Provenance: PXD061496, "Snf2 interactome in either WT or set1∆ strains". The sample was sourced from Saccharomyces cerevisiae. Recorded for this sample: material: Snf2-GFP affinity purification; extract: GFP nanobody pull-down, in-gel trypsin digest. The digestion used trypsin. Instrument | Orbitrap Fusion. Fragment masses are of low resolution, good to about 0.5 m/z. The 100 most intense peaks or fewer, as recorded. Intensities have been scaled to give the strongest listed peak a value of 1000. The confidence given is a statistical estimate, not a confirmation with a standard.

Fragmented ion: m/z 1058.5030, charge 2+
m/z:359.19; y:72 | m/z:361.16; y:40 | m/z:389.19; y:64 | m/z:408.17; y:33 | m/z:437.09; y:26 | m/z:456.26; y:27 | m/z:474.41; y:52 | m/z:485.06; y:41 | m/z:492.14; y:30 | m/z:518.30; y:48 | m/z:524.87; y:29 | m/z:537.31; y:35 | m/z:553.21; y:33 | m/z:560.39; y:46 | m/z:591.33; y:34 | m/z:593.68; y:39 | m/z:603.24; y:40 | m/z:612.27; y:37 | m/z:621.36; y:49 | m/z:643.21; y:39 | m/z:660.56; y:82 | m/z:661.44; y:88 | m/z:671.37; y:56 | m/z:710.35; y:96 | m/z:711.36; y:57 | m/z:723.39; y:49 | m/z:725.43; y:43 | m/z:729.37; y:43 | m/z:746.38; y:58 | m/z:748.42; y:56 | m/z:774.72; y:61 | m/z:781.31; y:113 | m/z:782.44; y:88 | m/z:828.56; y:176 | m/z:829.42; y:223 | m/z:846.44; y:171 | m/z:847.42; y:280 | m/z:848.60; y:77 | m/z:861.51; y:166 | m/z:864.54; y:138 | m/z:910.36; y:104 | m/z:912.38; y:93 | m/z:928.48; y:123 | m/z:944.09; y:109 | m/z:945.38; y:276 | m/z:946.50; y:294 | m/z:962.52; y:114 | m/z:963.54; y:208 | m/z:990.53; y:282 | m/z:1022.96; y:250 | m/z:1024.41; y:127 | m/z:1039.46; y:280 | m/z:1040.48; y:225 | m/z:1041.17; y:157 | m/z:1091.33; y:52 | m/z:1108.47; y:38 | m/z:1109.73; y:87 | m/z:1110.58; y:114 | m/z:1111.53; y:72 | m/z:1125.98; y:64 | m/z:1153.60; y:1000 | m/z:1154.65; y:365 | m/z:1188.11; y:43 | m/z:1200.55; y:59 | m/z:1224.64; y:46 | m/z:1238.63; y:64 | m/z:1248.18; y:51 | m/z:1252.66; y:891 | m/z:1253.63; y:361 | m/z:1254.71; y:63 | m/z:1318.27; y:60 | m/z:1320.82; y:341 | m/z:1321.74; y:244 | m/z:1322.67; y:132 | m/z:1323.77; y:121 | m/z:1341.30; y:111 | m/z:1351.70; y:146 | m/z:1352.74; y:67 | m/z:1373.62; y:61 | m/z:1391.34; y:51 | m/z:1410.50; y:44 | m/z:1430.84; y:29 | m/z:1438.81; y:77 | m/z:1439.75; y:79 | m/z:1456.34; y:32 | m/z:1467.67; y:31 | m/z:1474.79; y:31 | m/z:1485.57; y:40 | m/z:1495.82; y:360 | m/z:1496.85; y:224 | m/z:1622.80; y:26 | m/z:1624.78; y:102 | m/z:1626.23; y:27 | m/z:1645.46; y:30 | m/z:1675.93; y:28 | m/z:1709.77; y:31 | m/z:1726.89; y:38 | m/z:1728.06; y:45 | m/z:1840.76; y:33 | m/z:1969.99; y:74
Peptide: IYNTEGSVVYEDS[+27.9949]LELEK
Confidence in the match: highly likely, 90%
Competing matches: none
Monoisotopic mass: 2114.9896 Da | Precursor mass error: +0.9 ppm | Share of listed intensity explained: 51% | Backbone bonds with an ion: 14 of 17 | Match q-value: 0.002 | Source protein: Transcription regulatory protein SNF2 (SNF2, P22082) | Protein positions: 1629-1646 | Protein's organism: Saccharomyces cerevisiae | Observed mass: 2114.991 Da | Order not shown by the fragments: I1-T4
Annotated peaks: 1153.60 y9, 1252.66 y10, 1154.65 y9 isotope, 1253.63 y10 isotope, 1495.82 y13, 946.50 b9-NH3, 990.53 y8, 847.42 b8-NH3, 1496.85 y13 isotope, 963.54 b9, 846.44 b8-H2O, 861.51 y7, 1351.70 y11, 864.54 b8, 1624.78 y14, 661.44 b6-NH3, 1439.75 y12 isotope, 848.60 b8-NH3 isotope, 1438.81 y12, 1969.99 b17, 1238.63 b11-NH3, 389.19 y3, 746.38 y6, 748.42 b7-NH3, 474.41 b4-H2O, 621.36 b5, 518.30 y4, 729.37 y6-NH3, 1485.57 b13, 603.24 b5-H2O, 1840.76 b16, 1467.67 b13-H2O, 1709.77 b15-H2O